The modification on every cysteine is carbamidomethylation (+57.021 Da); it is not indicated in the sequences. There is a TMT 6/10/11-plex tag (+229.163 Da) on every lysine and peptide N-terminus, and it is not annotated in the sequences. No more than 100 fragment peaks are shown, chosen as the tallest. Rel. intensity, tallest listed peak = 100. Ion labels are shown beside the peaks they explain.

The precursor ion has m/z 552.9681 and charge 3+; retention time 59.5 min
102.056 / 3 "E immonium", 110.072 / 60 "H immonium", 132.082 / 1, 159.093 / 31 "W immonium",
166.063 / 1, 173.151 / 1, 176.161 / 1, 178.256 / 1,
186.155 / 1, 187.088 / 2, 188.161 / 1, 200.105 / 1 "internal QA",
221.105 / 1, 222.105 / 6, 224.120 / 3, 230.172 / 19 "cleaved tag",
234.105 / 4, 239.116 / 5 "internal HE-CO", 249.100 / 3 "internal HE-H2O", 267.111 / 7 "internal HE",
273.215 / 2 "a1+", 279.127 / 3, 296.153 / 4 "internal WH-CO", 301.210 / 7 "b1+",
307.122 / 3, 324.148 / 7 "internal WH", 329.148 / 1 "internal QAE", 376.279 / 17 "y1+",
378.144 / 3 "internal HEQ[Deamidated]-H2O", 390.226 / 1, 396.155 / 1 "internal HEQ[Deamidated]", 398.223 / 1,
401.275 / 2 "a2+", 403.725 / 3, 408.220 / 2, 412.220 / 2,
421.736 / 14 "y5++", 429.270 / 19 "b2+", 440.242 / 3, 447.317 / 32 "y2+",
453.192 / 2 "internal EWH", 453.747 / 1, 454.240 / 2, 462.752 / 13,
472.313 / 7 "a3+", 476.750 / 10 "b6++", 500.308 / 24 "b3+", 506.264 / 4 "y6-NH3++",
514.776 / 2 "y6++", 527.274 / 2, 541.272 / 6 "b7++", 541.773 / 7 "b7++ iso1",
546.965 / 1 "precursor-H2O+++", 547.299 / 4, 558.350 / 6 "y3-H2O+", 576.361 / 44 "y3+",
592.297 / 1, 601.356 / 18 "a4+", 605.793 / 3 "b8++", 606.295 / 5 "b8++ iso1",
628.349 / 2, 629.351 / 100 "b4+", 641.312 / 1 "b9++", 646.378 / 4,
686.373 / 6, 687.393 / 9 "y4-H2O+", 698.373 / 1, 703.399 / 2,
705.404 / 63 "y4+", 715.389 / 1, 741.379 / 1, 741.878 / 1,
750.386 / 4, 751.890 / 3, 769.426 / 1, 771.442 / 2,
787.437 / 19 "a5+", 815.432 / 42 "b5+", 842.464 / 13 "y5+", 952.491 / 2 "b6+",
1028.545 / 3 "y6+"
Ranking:
  AQAEWHEQ[Deamidated]AK (99%)
Calculated monoisotopic mass: 1655.8673 Da
Mass error: +9.1 ppm
Explained intensity: 87%
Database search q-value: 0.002
From protein: Major membrane immunogen, membrane-anchored lipoprotein (Dhaf_1503, B8FP30)
Protein positions: 232-241
Species: Desulfitobacterium hafniense
Residues whose order the peaks leave open: none

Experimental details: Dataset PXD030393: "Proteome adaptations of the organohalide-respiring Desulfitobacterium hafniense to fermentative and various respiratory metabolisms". Sample organism: Desulfitobacterium hafniense DCB-2. Sample conditions: strain: DCB-2; material: cells; extract: OFF-Gel peptide fraction; fraction: 03. Protease for the digest: trypsin. The measurements used Orbitrap Fusion Lumos as the mass spectrometer and HCD for fragmentation.